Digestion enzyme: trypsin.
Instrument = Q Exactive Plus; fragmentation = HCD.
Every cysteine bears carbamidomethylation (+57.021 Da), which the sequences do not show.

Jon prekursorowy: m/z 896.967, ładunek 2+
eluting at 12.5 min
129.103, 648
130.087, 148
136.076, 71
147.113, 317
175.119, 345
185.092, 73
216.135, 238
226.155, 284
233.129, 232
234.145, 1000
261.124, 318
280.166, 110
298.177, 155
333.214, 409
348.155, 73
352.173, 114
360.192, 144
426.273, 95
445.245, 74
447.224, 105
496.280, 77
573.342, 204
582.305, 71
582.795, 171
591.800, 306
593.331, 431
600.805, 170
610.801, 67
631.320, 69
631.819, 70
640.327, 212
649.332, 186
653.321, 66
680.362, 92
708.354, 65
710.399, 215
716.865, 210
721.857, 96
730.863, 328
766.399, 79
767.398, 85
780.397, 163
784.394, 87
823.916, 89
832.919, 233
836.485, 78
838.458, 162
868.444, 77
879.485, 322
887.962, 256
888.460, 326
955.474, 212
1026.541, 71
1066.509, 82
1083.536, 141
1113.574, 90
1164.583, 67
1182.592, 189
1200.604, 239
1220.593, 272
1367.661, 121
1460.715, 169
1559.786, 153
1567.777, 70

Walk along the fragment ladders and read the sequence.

The uncharged mass of the precursor at m/z 896.967 (2+) is 1791.919 Da.

y ions, from the C-terminus, starting at water plus a proton (19.018):
y1 147.113: +128.095 = K
y2 234.145: +87.032 = S
y3 333.214: +99.069 = V
y4 496.280: +163.066 = Y
y5 593.331: +97.051 = P
y6 680.362: +87.031 = S
y7 767.398: +87.036 = S
y8 868.444: +101.046 = T
y9 955.474: +87.030 = S
y10 1083.536: +128.062 = Q
y11 1220.593: +137.057 = H
y12 1367.661: +147.068 = F
y14 1567.777: +200.116 = a gap, perhaps L/I + S, or T + V
The whole peptide (MH+) lies 225.15 above the last y ion, matching a gap, perhaps K + P

The b series is read from the N-terminus and starts from a proton (1.007):
b2 226.155: +225.148 = a gap, perhaps K + P
b4 426.273: +200.118 = a gap, perhaps L/I + S, or T + V
b5 573.342: +147.069 = F
b6 710.399: +137.057 = H
b7 838.458: +128.059 = Q
b9 1026.541: +188.083 = a gap, perhaps S + T
b10 1113.574: +87.033 = S
b11 1200.604: +87.030 = S
b13 1460.715: +260.111 = a gap, perhaps L/I + M(+15.99), or P + Y
b14 1559.786: +99.071 = V
Subtract the last b ion from the whole peptide (MH+, less water): 215.13 = a gap, perhaps K + S

Result: [gap 225.148][gap 200.118]FHQSTSSPYVSK, incomplete where a mass is shown.

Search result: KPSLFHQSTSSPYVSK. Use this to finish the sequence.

225.148 Da is KP, whose residues add up to 225.148.
200.118 Da is SL, whose residues add up to 200.116.
Its calculated mass is 1791.916 Da, and the precursor gives 1791.919.

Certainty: very high, 99%
Peak identities:
y1-H2O	129.103
y1-NH3	130.087
Y immonium	136.076
y1	147.113
internal PS	185.092
y2-H2O	216.135
b2	226.155
internal PY-CO	233.129
y2	234.145
internal PY	261.124
internal PSL-H2O	280.166
internal PSL	298.177
y3	333.214
internal SPY	348.155
internal PYV	360.192
b4	426.273
internal PSLF	445.245
internal SPYV	447.224
y4	496.280
b5	573.342
internal PSLFH	582.305
b11-H2O^2	591.800
y5	593.331
b11^2	600.805
y11^2	610.801
b12-H2O^2	640.327
b12^2	649.332
y6	680.362
b6	710.399
b13-H2O^2	721.857
b13^2	730.863
y7	767.398
b14^2	780.397
y14^2	784.394
b15^2	823.916
y15^2	832.919
b7	838.458
y8	868.444
precursor-H2O^2	887.962
precursor-NH3^2	888.460
y9	955.474
b9	1026.541
y10-NH3	1066.509
y10	1083.536
b10	1113.574
b11-H2O	1182.592
b11	1200.604
y11	1220.593
y12	1367.661
b13	1460.715
b14	1559.786
y14	1567.777